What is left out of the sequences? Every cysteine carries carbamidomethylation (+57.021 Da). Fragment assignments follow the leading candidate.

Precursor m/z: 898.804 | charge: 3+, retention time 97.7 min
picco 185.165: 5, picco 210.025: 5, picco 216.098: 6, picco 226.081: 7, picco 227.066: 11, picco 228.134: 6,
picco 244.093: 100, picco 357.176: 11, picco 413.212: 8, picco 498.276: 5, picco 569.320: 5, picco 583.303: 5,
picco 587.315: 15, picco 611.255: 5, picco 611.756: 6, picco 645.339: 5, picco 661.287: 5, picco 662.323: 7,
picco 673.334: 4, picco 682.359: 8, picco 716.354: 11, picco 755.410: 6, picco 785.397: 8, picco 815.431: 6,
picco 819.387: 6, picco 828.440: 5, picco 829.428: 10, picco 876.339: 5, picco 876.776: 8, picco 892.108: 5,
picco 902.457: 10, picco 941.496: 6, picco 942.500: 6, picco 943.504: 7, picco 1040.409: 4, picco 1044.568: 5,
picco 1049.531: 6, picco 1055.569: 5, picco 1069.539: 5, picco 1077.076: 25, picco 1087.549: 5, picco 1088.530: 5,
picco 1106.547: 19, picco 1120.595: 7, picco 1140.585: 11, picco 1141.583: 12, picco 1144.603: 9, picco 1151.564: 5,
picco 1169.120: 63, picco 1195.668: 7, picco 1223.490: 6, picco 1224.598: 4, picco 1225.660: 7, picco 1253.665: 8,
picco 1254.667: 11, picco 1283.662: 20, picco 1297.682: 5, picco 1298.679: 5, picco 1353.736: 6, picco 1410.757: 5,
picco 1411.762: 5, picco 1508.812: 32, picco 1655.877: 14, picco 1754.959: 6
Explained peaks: a2 = 216.10, b2-18 = 226.08, b2-17 = 227.07, b2 = 244.09, b3 = 357.18, internal-PGLMV = 498.28, internal-PGLMVF = 645.34, y5 = 673.33, y14(2+) = 828.44, y16(2+) = 943.50, y9-18 = 1069.54, y19(2+) = 1077.08, y9 = 1087.55, y20(2+) = 1120.60, y21(2+) = 1169.12, y22(2+) = 1225.66, y11 = 1283.66, b13 = 1410.76, y12 = 1411.76, y13 = 1508.81, y14 = 1655.88, y15 = 1754.96
Peptide call: DQIPSPGLMVFPKPVTALEYTFSR selected as M+1
Reliability: 0.90
Chemical formula: C125H193N29O35S
Monoisotopic mass: 2692.3935 Da
Matched intensity: 54%
Bond coverage: 12 of 23
Protein match: Sodium/potassium-transporting ATPase subunit beta-3 (ATP1B3, P54709)
Species: Homo sapiens
Precursor neutral mass: 2693.390 Da (M+1 peak)
Stretches of unproven order: D1-Q2, P6-L8, P14-V15, T16-E19, Y20-R24

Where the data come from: Sample origin: Homo sapiens. Sample details: material: lung tissue; clinical group: adjacent non-malignant lung tissue; method: nanoLC-MS/MS, Q Exactive Plus, data-dependent, label-free. enzyme=trypsin. For these spectra the fragmentation method was HCD.